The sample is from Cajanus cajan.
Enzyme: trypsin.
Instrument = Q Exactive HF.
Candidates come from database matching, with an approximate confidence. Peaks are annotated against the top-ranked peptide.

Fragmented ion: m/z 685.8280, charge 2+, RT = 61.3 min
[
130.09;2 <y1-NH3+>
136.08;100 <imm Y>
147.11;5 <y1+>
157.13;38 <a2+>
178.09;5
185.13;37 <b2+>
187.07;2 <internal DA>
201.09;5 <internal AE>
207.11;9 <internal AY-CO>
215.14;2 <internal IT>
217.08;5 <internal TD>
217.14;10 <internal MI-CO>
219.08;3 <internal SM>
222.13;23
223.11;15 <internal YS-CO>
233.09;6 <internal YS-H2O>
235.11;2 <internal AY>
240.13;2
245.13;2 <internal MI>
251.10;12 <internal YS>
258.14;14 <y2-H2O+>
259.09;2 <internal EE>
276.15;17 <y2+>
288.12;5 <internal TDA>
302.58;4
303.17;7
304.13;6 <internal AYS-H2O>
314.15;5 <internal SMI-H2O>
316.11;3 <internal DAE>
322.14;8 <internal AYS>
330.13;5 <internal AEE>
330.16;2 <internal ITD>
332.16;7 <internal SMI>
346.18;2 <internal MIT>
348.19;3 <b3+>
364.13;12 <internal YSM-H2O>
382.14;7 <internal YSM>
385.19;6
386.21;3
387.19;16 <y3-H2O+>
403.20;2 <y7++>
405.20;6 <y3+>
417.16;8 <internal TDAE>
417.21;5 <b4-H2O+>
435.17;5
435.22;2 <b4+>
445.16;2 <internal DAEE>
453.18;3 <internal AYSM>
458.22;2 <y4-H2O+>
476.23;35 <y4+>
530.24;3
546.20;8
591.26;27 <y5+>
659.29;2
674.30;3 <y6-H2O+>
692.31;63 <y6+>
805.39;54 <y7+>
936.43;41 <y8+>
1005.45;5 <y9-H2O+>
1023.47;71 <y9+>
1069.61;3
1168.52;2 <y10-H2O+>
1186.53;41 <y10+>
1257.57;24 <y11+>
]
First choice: IAYSMITDAEEK
Estimated probability: 99%
Alternative assignments: none
Monoisotopic mass: 1369.6435 Da; Precursor mass error: -1.5 ppm; Explained intensity: 92%; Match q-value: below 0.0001; Protein's organism: Cajanus cajan; Neutral mass: 1369.641 Da